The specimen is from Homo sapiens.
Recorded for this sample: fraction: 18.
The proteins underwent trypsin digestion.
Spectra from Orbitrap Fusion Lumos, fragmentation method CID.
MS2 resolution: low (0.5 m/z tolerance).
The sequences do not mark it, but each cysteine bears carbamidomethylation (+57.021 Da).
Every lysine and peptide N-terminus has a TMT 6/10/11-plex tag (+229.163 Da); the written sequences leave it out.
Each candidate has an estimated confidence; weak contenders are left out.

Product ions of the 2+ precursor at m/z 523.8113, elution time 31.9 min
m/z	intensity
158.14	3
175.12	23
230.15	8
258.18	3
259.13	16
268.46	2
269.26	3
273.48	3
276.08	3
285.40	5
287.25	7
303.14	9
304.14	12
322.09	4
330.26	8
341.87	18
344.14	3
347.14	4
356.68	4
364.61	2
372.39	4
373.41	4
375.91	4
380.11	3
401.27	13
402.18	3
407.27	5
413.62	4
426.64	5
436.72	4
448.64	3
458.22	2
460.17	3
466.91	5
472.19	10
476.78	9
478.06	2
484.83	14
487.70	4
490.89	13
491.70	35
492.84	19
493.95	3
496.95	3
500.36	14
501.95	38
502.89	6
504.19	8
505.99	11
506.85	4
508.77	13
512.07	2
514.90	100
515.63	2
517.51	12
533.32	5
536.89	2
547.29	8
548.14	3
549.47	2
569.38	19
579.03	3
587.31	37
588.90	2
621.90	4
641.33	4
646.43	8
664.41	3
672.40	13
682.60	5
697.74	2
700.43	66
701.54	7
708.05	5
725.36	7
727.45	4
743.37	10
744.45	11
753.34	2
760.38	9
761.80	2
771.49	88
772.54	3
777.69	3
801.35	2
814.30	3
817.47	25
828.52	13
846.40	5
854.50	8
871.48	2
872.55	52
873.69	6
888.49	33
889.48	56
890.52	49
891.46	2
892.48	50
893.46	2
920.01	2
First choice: GNVSLATR, probability 99%
Monoisotopic mass: 1045.6083 Da
Mass error: -0.2 ppm
Bond coverage: 7 of 7
From protein: Serine/threonine-protein kinase SMG1 (SMG1, Q96Q15)
Taxon: Homo sapiens
Precursor neutral mass: 1045.608 Da
Fragment annotation: y1-NH3 at 158.14; y1 at 175.12; y2-H2O at 258.18; a1 or y2-NH3 at 259.13; b1 at 287.25; y3 at 347.14; b2 at 401.27; b2+i at 402.18; a3 at 472.19; b3 at 500.36; p-H2O^2 at 514.90; y5 at 547.29; y5+i at 548.14; b4-H2O at 569.38; b4 at 587.31; y6 at 646.43; b5 at 700.43; b5+i at 701.54; y7 at 760.38; b6 at 771.49; b6+i at 772.54; b7-H2O at 854.50; b7 at 872.55; b7+i at 873.69